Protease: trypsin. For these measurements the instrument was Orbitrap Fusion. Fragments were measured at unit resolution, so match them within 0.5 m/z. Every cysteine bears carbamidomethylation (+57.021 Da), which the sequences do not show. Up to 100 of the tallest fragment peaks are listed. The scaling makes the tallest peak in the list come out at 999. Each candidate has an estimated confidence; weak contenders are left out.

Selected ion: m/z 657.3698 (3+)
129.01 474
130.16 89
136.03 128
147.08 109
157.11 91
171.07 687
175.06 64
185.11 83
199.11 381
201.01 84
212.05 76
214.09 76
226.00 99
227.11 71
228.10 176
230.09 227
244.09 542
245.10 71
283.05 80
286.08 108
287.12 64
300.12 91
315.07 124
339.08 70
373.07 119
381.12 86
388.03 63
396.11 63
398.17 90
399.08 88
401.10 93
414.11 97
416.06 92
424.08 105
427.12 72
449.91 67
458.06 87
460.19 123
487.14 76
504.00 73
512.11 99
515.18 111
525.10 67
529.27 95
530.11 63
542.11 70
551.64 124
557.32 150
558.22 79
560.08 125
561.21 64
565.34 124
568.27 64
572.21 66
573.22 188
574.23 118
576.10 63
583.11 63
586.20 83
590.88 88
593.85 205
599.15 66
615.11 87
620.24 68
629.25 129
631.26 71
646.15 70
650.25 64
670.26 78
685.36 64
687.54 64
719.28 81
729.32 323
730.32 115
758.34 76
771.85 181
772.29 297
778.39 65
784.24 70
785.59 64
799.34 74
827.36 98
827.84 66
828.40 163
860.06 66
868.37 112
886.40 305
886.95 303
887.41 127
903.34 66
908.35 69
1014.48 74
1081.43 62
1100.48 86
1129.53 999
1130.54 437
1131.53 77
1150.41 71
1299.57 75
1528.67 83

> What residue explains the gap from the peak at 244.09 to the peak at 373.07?
Measured gap 128.98 versus residue mass 129.04: a match to glutamate (E).

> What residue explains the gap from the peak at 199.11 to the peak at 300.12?
Difference 101.01, in line with threonine (T) (residue mass 101.05).

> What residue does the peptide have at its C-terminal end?
It is lysine (K).

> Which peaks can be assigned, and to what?
147.08 y1
244.09 y2
373.07 y3
460.19 y4
573.22 y5
729.32 y7
828.40 y8
1129.53 y11
565.34 y11++
629.25 y12++
772.29 y15++
515.18 y15+++
886.40 y17++
199.11 b2
300.12 b3
799.34 b16++
129.01 y1-H2O
226.00 y2-H2O
1014.48 y10-H2O
171.07 a2
685.36 a7
827.36 y16-NH3++ or y16-H2O++
730.32 y7 M+1
1130.54 y11 M+1

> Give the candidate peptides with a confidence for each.
VVTQGEVKPGFVGVLSEPK (99%)

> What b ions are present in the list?
b2, b3 and b16.

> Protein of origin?
Thioredoxin domain (Tery_2864, Q110N7), residues 80 to 98.